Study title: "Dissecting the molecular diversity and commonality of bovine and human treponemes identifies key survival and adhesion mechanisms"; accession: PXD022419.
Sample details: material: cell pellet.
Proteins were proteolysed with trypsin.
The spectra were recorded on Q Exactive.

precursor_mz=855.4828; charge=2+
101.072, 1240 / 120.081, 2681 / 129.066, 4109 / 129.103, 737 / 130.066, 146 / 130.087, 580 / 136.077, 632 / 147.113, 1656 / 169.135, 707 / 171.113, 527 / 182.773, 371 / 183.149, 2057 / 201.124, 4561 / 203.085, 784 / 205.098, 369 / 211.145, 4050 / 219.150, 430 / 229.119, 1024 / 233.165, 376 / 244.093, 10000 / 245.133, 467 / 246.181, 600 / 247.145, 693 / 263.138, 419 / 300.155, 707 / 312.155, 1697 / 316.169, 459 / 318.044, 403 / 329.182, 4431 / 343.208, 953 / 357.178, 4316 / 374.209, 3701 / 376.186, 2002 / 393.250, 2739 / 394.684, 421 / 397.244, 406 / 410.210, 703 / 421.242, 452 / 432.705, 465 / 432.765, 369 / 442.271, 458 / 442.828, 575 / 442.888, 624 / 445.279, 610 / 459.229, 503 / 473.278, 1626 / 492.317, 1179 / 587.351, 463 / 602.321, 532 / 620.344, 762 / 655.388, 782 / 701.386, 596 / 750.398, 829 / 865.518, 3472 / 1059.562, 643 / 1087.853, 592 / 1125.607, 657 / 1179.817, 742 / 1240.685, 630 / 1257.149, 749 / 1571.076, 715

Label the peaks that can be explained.
101.072 → a(2)
120.081 → F immonium
129.066 → b(2)
129.103 → y(1)-H2O
130.087 → y(1)-NH3
136.077 → Y immonium
147.113 → y(1)
183.149 → LP-CO internal
201.124 → DI-CO internal
211.145 → LP internal
219.150 → VF-CO internal
229.119 → DI internal
244.093 → b(3)
246.181 → y(2)
247.145 → VF internal
263.138 → YV internal
300.155 → ADI internal
329.182 → a(4)
357.178 → b(4)
374.209 → PLY internal
376.186 → LFD internal
393.250 → y(3)
410.210 → YVF internal
473.278 → PLYV internal
492.317 → y(4)
620.344 → PLYVF internal
655.388 → y(5)
865.518 → y(7)
1240.685 → y(10)

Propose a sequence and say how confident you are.
GADILFDLPLYVFVK - secure

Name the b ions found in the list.
b2, b3 and b4.

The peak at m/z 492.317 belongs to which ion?
m/z 492.317: y(4), the last 4 residues (VFVK), charge 1+.

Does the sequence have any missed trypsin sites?
It has none.